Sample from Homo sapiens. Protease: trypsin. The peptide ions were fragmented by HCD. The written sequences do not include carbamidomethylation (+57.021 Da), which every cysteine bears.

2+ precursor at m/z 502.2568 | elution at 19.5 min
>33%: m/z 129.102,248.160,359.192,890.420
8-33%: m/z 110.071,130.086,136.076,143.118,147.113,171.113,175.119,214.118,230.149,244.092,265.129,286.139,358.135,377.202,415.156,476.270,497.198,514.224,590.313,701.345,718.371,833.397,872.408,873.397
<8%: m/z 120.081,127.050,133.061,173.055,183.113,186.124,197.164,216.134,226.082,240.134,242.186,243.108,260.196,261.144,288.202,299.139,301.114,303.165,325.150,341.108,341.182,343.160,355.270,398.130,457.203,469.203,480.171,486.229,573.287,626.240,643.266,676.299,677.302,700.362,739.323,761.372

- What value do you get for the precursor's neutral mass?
  It is 1002.499 Da, since (m/z − 1.00728) × 2 gives that value.

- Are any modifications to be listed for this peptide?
  Yes, namely deamidation on N3.

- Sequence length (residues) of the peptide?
  Number of residues: 9.

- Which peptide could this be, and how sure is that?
  LGN[+0.9840]QNVETK, probability 0.99

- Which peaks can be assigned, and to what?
  129.102 = y(1)-H2O; 130.086 = y(1)-NH3; 143.118 = a(2); 147.113 = y(1); 171.113 = b(2); 173.055 = internal GN[+0.9840]; 186.124 = internal NV-CO; 214.118 = internal NV; 230.149 = y(2)-H2O; 243.108 = internal QN; 244.092 = internal N[+0.9840]Q; 248.160 = y(2); 286.139 = b(3); 301.114 = internal GN[+0.9840]Q; 325.150 = internal NVE-H2O; 343.160 = internal NVE; 358.135 = internal N[+0.9840]QN; 359.192 = y(3)-H2O; 377.202 = y(3); 415.156 = internal GN[+0.9840]QN; 457.203 = internal N[+0.9840]QNV; 476.270 = y(4); 573.287 = y(5)-NH3; 590.313 = y(5); 700.362 = y(6)-H2O; 701.345 = y(6)-NH3; 718.371 = y(6); 739.323 = b(7)-NH3; 833.397 = y(7); 872.408 = y(8)-H2O; 873.397 = y(8)-NH3; 890.420 = y(8)

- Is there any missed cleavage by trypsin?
  Missed cleavages: none.

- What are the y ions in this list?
  y1, y2, y3, y4, y5, y6, y7 and y8.

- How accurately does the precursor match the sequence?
  The error is +0.9 ppm, given a calculated m/z of 502.2564.

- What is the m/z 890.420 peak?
  It is y(8) at m/z 890.420: the last 8 residues (GNQNVETK), charge 1+.